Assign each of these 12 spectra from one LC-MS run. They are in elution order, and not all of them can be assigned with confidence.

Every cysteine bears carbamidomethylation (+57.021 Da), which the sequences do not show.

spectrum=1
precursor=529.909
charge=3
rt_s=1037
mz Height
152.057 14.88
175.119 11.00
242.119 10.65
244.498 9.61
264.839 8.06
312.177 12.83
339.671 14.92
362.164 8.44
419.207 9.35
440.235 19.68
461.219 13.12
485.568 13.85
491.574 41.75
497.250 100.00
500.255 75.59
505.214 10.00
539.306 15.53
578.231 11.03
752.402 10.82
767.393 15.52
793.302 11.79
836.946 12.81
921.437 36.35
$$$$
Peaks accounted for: none
Top hit: no reliable match

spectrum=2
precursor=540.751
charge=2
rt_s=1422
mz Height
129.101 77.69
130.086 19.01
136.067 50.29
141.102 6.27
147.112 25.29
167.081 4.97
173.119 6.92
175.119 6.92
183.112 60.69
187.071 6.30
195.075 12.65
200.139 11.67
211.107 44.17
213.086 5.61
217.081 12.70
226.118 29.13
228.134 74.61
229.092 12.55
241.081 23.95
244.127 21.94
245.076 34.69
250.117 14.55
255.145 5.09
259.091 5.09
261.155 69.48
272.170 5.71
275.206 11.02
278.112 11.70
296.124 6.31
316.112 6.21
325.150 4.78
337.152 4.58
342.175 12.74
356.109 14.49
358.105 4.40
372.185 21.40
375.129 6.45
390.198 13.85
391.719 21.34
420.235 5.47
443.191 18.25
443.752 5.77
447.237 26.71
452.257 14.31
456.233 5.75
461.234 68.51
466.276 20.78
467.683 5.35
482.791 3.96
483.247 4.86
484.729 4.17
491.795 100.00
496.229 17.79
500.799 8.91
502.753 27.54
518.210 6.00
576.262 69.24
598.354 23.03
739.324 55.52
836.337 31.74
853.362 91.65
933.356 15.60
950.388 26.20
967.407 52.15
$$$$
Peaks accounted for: none
Top hit: no confident match

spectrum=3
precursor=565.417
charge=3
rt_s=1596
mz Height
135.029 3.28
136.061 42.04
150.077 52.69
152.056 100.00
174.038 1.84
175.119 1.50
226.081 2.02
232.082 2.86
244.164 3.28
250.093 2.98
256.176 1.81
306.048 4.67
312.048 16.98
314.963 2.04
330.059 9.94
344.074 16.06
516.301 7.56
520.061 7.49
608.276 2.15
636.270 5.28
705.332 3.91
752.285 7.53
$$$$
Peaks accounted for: none
Top hit: not identified

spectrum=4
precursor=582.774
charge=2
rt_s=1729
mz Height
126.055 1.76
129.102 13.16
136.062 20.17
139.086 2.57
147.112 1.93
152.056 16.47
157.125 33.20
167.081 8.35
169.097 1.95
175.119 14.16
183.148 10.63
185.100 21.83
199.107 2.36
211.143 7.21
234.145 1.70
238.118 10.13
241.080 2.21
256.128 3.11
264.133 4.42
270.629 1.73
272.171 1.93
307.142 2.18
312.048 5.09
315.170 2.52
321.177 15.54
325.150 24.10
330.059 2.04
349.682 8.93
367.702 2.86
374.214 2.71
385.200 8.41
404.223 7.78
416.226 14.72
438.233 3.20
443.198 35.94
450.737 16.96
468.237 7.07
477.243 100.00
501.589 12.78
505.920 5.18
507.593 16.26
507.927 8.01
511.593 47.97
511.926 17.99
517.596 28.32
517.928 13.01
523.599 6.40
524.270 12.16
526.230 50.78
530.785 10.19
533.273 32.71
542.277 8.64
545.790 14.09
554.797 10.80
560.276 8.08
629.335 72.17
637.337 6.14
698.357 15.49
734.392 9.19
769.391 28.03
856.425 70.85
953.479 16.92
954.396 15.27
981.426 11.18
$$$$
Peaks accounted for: 175.12 is y1 +R, 404.22 is y3 +TQ, 629.34 is y5 +PQ, 315.17 is y5 2+, 954.40 is y8 +SAS(ph), 526.23 is y9 2+ +P, 211.14 is b2 +IP, 698.36 is y6-H3PO4, 349.68 is y6-H3PO4 2+, 769.39 is y7-H3PO4, 385.20 is y7-H3PO4 2+, 856.43 is y8-H3PO4, 953.48 is y9-H3PO4, 477.24 is y9-H3PO4 2+, 438.23 is b5-H3PO4, 183.15 is a2, 238.12 is internal-PSA-H2O, 256.13 is internal-PSA
Top hit: IPSAS(ph)PQTQR
Conf.: confident, 98%
Formula: C45H78N15O19P | Calculated monoisotopic mass: 1163.5336 Da | Bonds covered: 5 of 9 | Taxon: Homo sapiens

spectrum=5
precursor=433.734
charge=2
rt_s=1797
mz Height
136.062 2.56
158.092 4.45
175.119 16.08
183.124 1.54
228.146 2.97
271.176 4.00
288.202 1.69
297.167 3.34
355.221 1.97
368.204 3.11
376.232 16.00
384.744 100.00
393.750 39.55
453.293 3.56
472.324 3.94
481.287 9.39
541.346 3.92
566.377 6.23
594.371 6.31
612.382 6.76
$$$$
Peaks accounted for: 175.12 is y1 +R, 288.20 is y2 +L, 472.32 is y4 +AI, 228.15 is b2 +RA, 158.09 is y1-NH3, 271.18 is y2-NH3, 541.35 is y5-H3PO4, 612.38 is y6-H3PO4, 297.17 is b3-H3PO4, 368.20 is b4-H3PO4, 481.29 is b5-H3PO4, 594.37 is b6-H3PO4, 384.74 is parent-H3PO4 2+
Top hit: RAS(ph)AILR
Conf.: confident, 98%
Formula: C33H64N13O12P | Calculated monoisotopic mass: 865.4535 Da | Bonds covered: 4 of 6 | Taxon: Homo sapiens

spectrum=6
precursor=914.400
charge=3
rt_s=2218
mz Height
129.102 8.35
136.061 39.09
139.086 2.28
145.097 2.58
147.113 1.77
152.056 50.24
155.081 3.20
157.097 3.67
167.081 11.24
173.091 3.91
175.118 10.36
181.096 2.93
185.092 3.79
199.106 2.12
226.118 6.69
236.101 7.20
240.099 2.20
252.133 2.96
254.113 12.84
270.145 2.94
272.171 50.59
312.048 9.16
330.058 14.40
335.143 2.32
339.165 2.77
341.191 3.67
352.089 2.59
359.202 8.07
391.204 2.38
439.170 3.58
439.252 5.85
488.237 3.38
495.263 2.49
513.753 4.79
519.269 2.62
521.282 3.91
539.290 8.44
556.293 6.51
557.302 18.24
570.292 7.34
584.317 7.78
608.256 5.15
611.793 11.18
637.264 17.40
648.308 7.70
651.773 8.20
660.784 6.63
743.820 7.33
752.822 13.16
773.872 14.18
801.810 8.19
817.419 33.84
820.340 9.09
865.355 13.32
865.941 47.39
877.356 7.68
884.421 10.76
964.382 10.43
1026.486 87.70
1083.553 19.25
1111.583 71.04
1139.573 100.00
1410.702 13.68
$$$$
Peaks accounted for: 175.12 is y1 +R, 272.17 is y2 +P, 439.17 is y3 +S(ph), 637.26 is y5 +PT, 801.81 is y16 2+, 173.09 is b2 +AT, 584.32 is b6, 341.19 is b7 2+ +P, 1026.49 is b11, 513.75 is b11 2+, 1139.57 is b12 +I, 570.29 is b12 2+, 1410.70 is b15 +PSS, 539.29 is y5-H3PO4, 820.34 is y8-H3PO4, 877.36 is y9-H3PO4, 964.38 is y10-H3PO4, 660.78 is y14-H3PO4 2+, 752.82 is y16-H3PO4 2+, 155.08 is b2-H2O, 226.12 is b3-H2O, 145.10 is a2, 1111.58 is a12, 157.10 is internal-SP-CO, 167.08 is internal-SP-H2O, 181.10 is internal-PT-H2O, 185.09 is internal-SP, 199.11 is internal-PT, 252.13 is internal-PTA-H2O, 270.15 is internal-PTA
Top hit: ATASPRPSSGNIPSSPTASGGGS(ph)PTS(ph)PR
Conf.: tentative, 60%
Alternatives: ATASPRPSSGNIPSSPTAS(ph)GGGS(ph)PTSPR, doubtful, 10%; ATASPRPSSGNIPSSPT(ph)ASGGGS(ph)PTSPR, doubtful, 5%; ATASPRPSSGNIPSSPTASGGGS(ph)PT(ph)SPR, doubtful, 5%
Taxon: Homo sapiens

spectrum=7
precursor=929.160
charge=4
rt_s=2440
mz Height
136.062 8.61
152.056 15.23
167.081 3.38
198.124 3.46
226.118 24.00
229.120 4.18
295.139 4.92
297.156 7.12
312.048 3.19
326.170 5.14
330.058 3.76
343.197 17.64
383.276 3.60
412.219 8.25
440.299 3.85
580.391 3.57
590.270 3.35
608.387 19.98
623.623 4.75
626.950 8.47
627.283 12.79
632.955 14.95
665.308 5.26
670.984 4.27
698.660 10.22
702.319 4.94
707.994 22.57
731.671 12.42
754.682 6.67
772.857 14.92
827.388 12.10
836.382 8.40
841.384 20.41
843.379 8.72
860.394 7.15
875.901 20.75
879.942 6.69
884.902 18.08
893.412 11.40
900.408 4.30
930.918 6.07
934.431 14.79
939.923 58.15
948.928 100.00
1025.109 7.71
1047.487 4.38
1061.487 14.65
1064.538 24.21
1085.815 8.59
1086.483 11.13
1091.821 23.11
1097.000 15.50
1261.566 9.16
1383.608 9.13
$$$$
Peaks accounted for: 343.20 is y3 +PQV, 383.28 is b3 +RLL, 440.30 is b4 +G, 608.39 is b6 +PA, 1064.54 is b10, 772.86 is b15 2+, 841.38 is b16 2+ +H, 884.90 is b17 2+ +S, 590.27 is b17 3+, 948.93 is b18 2+ +Q, 632.96 is b18 3+, 665.31 is b19 3+ +P, 1061.49 is b20 2+ +Q, 707.99 is b20 3+, 1097.00 is b21 2+ +A, 731.67 is b21 3+, 1383.61 is b26 2+, 229.12 is y2-NH3, 326.17 is y3-NH3, 412.22 is y4-H3PO4, 843.38 is y7-H2O, 860.39 is y16-H3PO4 2+, 875.90 is b17-H2O 2+, 939.92 is b18-H2O 2+, 580.39 is a6, 198.12 is internal-QP-CO, 226.12 is internal-QP, 297.16 is internal-PQA
Top hit: RLLGPAPEDDGGHNDHSQPQASQDQDSHTLS(ph)PQV
Conf.: leaning, 70%
Alternatives: RLLGPAPEDDGGHNDHSQPQASQDQDS(ph)HTLSPQV, doubtful, 10%; RLLGPAPEDDGGHNDHSQPQASQDQDSHT(ph)LSPQV, doubtful, 5%
Taxon: Homo sapiens

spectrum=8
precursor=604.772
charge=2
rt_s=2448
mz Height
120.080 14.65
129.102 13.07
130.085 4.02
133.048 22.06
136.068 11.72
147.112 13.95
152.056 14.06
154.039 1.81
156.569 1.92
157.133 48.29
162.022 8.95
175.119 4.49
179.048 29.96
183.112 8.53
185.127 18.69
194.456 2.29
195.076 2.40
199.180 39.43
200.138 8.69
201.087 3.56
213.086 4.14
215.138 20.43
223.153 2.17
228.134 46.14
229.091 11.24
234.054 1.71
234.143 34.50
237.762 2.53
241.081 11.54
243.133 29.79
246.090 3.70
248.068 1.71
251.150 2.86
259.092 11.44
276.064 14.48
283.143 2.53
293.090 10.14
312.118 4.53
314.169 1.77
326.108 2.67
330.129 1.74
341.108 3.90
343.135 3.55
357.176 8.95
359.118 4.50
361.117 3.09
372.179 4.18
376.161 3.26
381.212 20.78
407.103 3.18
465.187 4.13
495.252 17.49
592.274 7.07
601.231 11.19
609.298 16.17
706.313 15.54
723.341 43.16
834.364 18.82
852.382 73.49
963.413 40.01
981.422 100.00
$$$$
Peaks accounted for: none
Top hit: none found

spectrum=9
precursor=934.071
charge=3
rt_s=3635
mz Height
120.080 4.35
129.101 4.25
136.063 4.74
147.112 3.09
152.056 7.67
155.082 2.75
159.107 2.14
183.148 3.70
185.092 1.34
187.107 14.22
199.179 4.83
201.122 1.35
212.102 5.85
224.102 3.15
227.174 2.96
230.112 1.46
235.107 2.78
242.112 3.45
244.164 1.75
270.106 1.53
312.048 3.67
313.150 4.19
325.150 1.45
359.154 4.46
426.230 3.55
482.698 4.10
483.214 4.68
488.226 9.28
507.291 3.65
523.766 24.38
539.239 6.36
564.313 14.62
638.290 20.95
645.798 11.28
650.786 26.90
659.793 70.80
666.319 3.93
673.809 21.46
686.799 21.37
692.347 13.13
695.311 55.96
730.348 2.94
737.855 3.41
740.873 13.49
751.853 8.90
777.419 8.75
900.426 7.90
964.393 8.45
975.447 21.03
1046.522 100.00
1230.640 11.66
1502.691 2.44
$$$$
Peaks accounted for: none
Top hit: no peptide assigned

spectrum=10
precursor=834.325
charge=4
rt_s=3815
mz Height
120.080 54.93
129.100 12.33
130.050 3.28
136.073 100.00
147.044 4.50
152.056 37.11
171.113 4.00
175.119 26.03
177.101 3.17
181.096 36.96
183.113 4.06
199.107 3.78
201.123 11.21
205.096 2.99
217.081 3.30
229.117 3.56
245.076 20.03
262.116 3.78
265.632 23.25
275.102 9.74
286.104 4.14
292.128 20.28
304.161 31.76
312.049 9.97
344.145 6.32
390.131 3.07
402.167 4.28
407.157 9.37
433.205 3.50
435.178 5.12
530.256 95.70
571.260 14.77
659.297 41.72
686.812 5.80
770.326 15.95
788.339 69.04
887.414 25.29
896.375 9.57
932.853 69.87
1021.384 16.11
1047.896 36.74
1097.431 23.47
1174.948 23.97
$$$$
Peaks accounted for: none
Top hit: no reliable match

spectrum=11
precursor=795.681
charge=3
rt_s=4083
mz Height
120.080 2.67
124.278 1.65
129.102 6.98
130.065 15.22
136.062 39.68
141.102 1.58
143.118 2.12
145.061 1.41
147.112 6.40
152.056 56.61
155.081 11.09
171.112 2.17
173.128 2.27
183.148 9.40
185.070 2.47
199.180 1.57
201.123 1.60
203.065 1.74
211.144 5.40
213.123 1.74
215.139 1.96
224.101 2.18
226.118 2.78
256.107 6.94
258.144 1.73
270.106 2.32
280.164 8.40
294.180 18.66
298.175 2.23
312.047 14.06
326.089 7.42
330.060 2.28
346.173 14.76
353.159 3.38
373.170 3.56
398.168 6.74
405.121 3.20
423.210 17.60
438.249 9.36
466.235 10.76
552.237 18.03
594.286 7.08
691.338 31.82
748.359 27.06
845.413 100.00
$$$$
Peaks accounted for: 147.11 is y1 +K, 294.18 is y2 +F, 594.29 is y6, 691.34 is y7 +P, 346.17 is y7 2+, 748.36 is y8 +G, 845.41 is y9 +P, 423.21 is y9 2+, 129.10 is y1-H2O, 256.11 is b2-H3PO4, 353.16 is b3-H3PO4, 326.09 is a2, 143.12 is internal-GL-CO, 145.06 is internal-SG, 155.08 is internal-PG, 171.11 is internal-GL, 173.13 is internal-LS-CO, 183.15 is internal-PL-CO, 201.12 is internal-LS, 203.07 is internal-SD, 211.14 is internal-PL, 226.12 is internal-PGA, 258.14 is internal-SGL, 270.11 is internal-DPG, 280.16 is internal-PLS-H2O, 298.18 is internal-PLS, 373.17 is internal-DSGL, 398.17 is internal-PGAGD, 405.12 is internal-SDSD, 120.08 is immonium F
Top hit: S(ph)WPLSISDSDSGLDPGPGAGDFK
Conf.: leaning, 65%
Alternatives: SWPLS(ph)ISDSDSGLDPGPGAGDFK, doubtful, 10%; SWPLSISDSDS(ph)GLDPGPGAGDFK, doubtful, 5%; SWPLSIS(ph)DSDSGLDPGPGAGDFK, doubtful, 5%
Taxon: Homo sapiens

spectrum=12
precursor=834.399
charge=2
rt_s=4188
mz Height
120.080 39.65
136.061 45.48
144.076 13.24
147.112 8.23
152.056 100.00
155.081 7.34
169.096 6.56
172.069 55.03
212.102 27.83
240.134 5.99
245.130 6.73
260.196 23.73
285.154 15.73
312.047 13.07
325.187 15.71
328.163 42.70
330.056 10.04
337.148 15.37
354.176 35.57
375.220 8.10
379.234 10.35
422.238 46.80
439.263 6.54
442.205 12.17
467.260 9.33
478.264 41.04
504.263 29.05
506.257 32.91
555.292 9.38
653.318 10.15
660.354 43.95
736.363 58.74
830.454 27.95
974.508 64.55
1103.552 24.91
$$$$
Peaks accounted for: 147.11 is y1 +K, 260.20 is y2 +L, 375.22 is y3 +D, 504.26 is y4 +E, 240.13 is b3 +AAP
Top hit: AAPEEHCRRGEDLK
Conf.: leaning, 70%

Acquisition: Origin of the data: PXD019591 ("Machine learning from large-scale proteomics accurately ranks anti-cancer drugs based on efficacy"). Species: Homo sapiens. Sample conditions: material: cancer cell line. The protease here was trypsin. The instrument in this experiment was Q Exactive Plus.